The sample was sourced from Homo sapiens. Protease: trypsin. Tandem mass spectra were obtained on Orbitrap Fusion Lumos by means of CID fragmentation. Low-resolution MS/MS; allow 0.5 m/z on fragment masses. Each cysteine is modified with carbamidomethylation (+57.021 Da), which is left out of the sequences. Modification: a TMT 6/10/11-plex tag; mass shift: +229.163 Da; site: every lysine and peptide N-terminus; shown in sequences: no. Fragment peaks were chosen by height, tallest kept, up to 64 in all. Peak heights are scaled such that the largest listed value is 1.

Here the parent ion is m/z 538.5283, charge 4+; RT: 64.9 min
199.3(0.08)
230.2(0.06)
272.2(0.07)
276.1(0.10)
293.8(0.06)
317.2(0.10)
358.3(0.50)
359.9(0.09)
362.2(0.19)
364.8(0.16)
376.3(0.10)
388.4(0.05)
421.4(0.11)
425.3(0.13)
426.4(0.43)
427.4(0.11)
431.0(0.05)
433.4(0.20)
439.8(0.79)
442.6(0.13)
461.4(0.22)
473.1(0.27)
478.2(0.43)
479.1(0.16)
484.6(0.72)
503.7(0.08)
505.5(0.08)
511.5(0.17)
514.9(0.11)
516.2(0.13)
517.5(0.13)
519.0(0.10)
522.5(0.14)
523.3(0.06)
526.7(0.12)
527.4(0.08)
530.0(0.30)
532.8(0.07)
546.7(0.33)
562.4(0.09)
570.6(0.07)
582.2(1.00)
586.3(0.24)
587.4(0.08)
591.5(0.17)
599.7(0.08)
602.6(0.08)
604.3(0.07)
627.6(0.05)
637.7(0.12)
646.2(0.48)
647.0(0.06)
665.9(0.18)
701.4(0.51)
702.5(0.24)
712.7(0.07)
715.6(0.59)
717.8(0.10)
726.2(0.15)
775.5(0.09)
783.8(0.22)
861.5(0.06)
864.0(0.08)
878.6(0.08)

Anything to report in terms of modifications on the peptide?
None to report.

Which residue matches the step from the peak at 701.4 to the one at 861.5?
Gap of 160.1 observed, consistent with residue mass 160.0 for cysteine (C) with carbamidomethylation.

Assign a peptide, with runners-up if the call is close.
PVCDCQAHLLWNRPR 0.99

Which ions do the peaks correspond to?
582.2 y9²⁺ | 484.6 y11³⁺ | 701.4 b4 | 646.2 y10²⁺ | 478.2 y7²⁺ | 426.4 b2 | 546.7 y8²⁺ | 586.3 b3 | 702.5 b4+i | 783.8 y12²⁺ | 364.8 y8³⁺ or y5²⁺ | 726.2 y11²⁺ | 421.4 y6²⁺ | 427.4 b2+i | 587.4 b3+i | 712.7 b10²⁺ | 272.2 y2 | 861.5 b5 | 388.4 y9³⁺